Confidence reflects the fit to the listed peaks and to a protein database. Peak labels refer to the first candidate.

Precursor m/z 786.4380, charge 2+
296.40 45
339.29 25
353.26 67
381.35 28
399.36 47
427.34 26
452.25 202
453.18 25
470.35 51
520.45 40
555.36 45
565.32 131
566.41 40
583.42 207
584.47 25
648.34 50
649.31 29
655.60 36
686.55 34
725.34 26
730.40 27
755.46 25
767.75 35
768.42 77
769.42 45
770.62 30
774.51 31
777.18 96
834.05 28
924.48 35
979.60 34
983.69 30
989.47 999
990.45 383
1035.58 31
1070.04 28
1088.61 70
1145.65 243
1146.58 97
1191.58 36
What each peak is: 381.35 (y3+ +AYK); 648.34 (y6+ +PGI); 989.47 (y9+ +PDE); 1088.61 (y10+ +V); 1145.65 (y11+ +G); 686.55 (y13++ +LI); 427.34 (b4+); 583.42 (b6+ +GV); 924.48 (b9+ +PDE); 1191.58 (b12+ +PGI); 565.32 (b6-H2O+); 399.36 (a4+); 555.36 (a6+); 566.41 (b6-H2O+ iso1); 584.47 (b6+ iso1); 990.45 (y9+ iso1); 1146.58 (y11+ iso1)
Candidates: {"LSLIGVPDEPGIAYK": 0.99}
Modified residues: none
Theoretical neutral mass: 1570.8607 Da
Error: +0.5 ppm
Matched intensity: 70%
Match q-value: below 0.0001
Precursor neutral mass: 1570.861 Da
Order not shown by the fragments: L1-S2, P7-E9, P10-I12, A13-K15

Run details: Organisms in this study: Bathymodiolus thermophilus and Bathymodiolus azoricus. Sample details: material: gill tissue. The peptides come from proteins digested with trypsin. Low-resolution MS/MS; allow 0.5 m/z on fragment masses.